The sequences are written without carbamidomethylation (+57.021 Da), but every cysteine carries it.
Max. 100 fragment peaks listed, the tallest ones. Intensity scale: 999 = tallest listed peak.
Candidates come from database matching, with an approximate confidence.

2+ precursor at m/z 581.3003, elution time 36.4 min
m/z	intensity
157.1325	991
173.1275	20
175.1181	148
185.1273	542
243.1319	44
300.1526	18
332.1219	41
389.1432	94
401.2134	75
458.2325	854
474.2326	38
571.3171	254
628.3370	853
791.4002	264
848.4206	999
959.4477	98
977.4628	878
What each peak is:
ion	m/z
y1	175.1181
y3	401.2134
y4	458.2325
y5	571.3171
y6	628.3370
y7	791.4002
y8	848.4206
y9	977.4628
b2	185.1273
y9-H2O	959.4477
a2	157.1325
internal-LE	243.1319
internal-LEG	300.1526
Rank 1: ALEGYGIGPER
Estimated confidence: very high
Close rivals: none found
Modified residues: none
Formula: C51H80N14O17
Calculated monoisotopic mass: 1160.5826 Da
Precursor mass error: +3.0 ppm
Intensity explained: 97%
Cleavages seen: 8 of 10
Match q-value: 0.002

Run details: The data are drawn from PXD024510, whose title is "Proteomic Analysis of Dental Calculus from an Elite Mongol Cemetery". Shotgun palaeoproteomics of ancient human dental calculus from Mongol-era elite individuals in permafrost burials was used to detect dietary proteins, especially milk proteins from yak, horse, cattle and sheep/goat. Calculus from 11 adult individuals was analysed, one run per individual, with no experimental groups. Conditions of this sample: organism: Homo sapiens; material: dental calculus (archaeological); extract: SP3 protein extraction, trypsin digest. enzyme=trypsin.